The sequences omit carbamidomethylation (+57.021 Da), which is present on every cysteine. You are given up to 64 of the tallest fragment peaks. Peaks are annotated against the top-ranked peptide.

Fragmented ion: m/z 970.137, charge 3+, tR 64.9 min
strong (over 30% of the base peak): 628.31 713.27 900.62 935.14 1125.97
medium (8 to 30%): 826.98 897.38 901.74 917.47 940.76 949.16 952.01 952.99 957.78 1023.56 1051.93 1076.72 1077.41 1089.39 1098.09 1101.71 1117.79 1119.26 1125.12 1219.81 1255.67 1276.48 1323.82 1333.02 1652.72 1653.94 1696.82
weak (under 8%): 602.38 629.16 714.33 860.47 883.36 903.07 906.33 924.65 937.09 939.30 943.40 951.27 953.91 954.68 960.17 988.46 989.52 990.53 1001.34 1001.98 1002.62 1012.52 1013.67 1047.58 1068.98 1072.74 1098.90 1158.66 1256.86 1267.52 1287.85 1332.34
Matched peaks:
y11 2+: 628.31
y6-H2O: 713.27
b17 2+: 924.65
b9-NH3: 988.46
y18 2+: 1001.34
b20 2+ or y20-H2O 2+: 1089.39
y20 2+: 1098.09
y10: 1158.66
b22 2+: 1219.81
y11: 1255.67
y11 M+1: 1256.86
b12-H2O or b23 2+: 1276.48
y24 2+ or b24 2+: 1333.02
Top candidate: [+43.0058]-AEGERQPPPDSSEETPPTTQNFIIPK
Match confidence: very low
Also possible: none close
Observed mass: 2907.389 Da

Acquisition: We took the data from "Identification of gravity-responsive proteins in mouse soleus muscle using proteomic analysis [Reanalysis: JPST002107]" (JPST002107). The biological material was derived from Mus musculus. For digestion, trypsin was used. Acquisition details: instrument LTQ Orbitrap Elite, fragmentation CID. Expect fragment mass errors of up to 0.5 m/z.